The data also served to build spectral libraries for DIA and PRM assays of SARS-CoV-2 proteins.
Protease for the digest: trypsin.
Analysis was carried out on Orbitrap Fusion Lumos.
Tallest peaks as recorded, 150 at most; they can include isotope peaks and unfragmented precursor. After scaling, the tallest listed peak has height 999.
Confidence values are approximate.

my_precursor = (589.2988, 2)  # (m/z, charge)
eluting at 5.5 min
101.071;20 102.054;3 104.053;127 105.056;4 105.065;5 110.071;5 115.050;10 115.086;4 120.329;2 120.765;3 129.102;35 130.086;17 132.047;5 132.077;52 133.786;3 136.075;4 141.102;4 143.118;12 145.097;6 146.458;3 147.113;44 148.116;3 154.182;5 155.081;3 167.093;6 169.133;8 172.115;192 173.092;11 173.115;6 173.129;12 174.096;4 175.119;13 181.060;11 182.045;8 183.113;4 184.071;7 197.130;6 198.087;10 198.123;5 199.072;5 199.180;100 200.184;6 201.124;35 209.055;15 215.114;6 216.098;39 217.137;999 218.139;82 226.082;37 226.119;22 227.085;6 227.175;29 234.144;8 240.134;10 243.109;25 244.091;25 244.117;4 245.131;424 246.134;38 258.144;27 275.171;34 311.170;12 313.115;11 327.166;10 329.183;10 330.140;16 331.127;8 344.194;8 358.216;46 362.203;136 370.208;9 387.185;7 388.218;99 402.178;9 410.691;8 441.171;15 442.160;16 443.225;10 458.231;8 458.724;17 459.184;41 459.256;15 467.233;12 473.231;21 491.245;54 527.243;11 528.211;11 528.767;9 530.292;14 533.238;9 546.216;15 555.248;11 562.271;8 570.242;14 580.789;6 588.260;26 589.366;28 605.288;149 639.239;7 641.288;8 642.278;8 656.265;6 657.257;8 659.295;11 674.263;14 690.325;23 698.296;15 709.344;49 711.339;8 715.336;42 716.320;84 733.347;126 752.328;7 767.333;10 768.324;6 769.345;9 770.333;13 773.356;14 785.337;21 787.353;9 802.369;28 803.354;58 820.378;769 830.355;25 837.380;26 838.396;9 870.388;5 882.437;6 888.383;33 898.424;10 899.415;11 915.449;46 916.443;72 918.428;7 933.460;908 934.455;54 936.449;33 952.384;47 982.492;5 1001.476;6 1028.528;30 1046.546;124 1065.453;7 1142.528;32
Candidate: MLLSQNESQK (secure)
Formula: C48H84N14O18S; Precursor mass error: +1.8 ppm; Intensity explained: 80%; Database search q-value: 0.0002; Measured neutral mass: 1176.583 Da; Residues the ladder does not order: none
Marked peaks:
imm(Q) 101.071
imm(E) 102.054
imm(M) 104.053
imm(M) isotope 105.056
y1-H2O 129.102
y1-NH3 130.086
y1 147.113
y1 isotope 148.116
internal-LS-CO 173.129
internal-LS-H2O 183.113
internal-SQ-H2O 198.087
internal-LL-CO 199.180
internal-LL-CO isotope 200.184
internal-LS 201.124
internal-QN-CO 215.114
internal-SQ 216.098
a2 217.137
a2 isotope 218.139
internal-NE-H2O 226.082
internal-NE-H2O isotope 227.085
internal-LL 227.175
internal-QN 243.109
internal-NE 244.091
b2 245.131
b2 isotope 246.134
y2-NH3 258.144
y2 275.171
internal-LSQ-H2O 311.170
internal-NES-H2O 313.115
internal-LSQ 329.183
internal-SQN 330.140
internal-NES 331.127
y3-H2O 344.194
b3 358.216
y3 362.203
y7-NH3++ 402.178
y7++ 410.691
internal-LSQN 443.225
y8-H2O++ 458.231
y8-NH3++ 458.724
internal-SQNE 459.184
y8++ 467.233
y4-H2O 473.231
y4 491.245
p-NH3++ 580.789
y5 605.288
y6-H2O 715.336
y6-NH3 716.320
y6 733.347
y7-H2O 802.369
y7-NH3 803.354
y7 820.378
y8-H2O 915.449
y8-NH3 916.443
y8 933.460
y8 isotope 934.455
y9-H2O 1028.528
y9 1046.546